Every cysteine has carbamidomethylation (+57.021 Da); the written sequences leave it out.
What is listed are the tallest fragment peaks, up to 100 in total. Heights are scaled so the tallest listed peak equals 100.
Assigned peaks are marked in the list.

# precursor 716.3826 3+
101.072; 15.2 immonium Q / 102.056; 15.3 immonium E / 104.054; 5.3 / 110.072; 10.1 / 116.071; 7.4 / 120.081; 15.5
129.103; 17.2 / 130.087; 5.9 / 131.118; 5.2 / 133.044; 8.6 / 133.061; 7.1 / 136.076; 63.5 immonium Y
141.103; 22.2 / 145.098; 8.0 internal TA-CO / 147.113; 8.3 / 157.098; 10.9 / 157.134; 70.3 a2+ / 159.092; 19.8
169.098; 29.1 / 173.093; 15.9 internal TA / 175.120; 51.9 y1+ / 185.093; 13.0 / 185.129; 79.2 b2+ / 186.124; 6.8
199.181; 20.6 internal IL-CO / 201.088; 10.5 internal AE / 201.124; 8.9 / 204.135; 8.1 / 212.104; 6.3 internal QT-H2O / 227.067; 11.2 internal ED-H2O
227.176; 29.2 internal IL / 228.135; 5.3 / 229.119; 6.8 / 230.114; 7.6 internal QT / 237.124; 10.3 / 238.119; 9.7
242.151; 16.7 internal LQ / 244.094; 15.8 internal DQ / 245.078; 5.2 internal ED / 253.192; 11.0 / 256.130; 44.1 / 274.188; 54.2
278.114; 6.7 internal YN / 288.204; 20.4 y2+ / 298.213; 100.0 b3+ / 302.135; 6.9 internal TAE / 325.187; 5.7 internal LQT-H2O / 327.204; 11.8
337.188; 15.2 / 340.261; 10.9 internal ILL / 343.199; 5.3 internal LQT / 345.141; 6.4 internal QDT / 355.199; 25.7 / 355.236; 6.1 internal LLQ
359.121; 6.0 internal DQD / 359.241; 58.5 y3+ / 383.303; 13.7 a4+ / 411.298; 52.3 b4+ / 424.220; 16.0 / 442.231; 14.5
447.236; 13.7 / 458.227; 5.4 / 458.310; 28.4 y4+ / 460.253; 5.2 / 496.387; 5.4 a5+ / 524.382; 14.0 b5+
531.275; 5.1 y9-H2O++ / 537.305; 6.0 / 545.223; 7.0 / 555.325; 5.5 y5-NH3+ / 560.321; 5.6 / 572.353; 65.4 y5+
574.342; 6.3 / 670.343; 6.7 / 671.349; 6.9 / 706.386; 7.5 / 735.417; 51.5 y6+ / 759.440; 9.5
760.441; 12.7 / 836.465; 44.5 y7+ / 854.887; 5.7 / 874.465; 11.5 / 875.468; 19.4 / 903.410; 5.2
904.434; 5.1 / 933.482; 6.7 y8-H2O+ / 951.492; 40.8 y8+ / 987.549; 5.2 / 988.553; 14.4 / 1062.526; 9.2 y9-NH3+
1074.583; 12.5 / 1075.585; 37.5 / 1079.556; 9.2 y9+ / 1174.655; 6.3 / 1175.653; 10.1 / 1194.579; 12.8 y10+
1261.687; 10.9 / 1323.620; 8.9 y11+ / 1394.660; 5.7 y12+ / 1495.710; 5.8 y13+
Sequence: AILLLQTAEDQDTYNVAIR
Reliability: confident
Calculated mass: 2146.1270 Da | Precursor mass error: -0.5 ppm | Explained intensity: 61% | Bond coverage: 17 of 18 | Source protein: Superkiller complex protein 3 (SKIC3, Q6PGP7) | Protein's organism: Homo sapiens | Observed mass: 2146.126 Da

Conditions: Sample species: Homo sapiens. Conditions of this sample: material: bladder tissue; method: LC-MS/MS, Q Exactive HF. Enzymatic digestion was performed using trypsin. How were the ions fragmented? By HCD.